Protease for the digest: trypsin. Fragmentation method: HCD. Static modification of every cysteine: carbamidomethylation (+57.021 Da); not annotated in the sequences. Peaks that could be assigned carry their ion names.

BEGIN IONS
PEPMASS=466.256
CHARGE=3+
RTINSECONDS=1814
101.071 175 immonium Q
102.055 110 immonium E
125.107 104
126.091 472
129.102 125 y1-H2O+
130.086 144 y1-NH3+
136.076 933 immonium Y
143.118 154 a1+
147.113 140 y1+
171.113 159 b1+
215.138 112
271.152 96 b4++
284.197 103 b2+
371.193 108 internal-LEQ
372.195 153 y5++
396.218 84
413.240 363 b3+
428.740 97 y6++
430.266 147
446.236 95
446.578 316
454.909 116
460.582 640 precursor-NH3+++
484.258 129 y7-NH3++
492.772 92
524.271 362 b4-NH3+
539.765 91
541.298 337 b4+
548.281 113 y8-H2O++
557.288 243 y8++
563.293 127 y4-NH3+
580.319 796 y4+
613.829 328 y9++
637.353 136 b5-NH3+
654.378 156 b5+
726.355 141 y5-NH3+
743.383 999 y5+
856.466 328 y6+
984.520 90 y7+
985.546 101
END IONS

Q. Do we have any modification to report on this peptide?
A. Yes, namely acetylation on the N-terminus.

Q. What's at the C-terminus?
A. K, that is, lysine.

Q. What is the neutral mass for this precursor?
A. 1395.746 Da, where the mass equals 3 times (m/z − 1.00728).

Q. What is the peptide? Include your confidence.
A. [Acetyl]-KLEQLYNRYK (0.99)

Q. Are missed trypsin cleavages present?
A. 2 altogether: after K1 and R8.

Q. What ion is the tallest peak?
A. Ion: y5+. m/z: 743.383. Corresponds to the last 5 residues (YNRYK), charge 1+.

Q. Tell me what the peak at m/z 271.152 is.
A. You are looking at b4++ at m/z 271.152, which corresponds to the first 4 residues (KLEQ), charge 2+.